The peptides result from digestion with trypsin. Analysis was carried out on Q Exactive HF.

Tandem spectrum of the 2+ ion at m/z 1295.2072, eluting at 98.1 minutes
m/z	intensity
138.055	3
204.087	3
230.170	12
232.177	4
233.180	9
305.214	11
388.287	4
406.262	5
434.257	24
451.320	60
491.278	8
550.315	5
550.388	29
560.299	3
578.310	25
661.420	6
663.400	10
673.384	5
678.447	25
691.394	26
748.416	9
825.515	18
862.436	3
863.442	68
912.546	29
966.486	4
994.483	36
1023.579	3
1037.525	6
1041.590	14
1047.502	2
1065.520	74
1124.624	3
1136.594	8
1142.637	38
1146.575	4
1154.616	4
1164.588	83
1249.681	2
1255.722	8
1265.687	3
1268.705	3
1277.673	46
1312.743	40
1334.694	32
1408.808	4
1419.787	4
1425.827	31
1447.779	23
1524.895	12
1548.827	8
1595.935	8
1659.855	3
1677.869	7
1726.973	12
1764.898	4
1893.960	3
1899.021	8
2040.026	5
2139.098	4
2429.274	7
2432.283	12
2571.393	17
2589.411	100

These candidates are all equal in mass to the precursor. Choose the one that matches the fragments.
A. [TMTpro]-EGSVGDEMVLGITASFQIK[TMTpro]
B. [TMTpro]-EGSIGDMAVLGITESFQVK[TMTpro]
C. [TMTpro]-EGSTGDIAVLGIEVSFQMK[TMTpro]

B
The b and y ion matches total 5 for A, 31 for B and 5 for C.

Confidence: 99%
Ion assignments:
m/z 305.214: intact tag
m/z 406.262: a1
m/z 434.257: b1
m/z 451.320: y1
m/z 491.278: b2
m/z 550.315: a3
m/z 550.388: y2
m/z 560.299: b3-H2O
m/z 578.310: b3
m/z 661.420: y3-NH3
m/z 663.400: a4
m/z 673.384: b4-H2O
m/z 678.447: y3
m/z 691.394: b4
m/z 748.416: b5
m/z 825.515: y4
m/z 863.442: b6
m/z 912.546: y5
m/z 966.486: a7
m/z 994.483: b7
m/z 1023.579: y6-H2O
m/z 1037.525: a8
m/z 1041.590: y6
m/z 1047.502: b8-H2O
m/z 1065.520: b8
m/z 1124.624: y7-H2O
m/z 1136.594: a9
m/z 1142.637: y7
m/z 1146.575: b9-H2O
m/z 1164.588: b9
m/z 1249.681: a10
m/z 1255.722: y8
m/z 1277.673: b10
m/z 1312.743: y9
m/z 1334.694: b11
m/z 1408.808: y10-NH3
m/z 1419.787: a12
m/z 1425.827: y10
m/z 1447.779: b12
m/z 1524.895: y11
m/z 1548.827: b13
m/z 1595.935: y12
m/z 1659.855: b14-H2O
m/z 1677.869: b14
m/z 1726.973: y13
m/z 1764.898: b15
m/z 1893.960: b16-H2O
m/z 1899.021: y15
m/z 2040.026: b17
m/z 2139.098: b18
m/z 2589.411: parent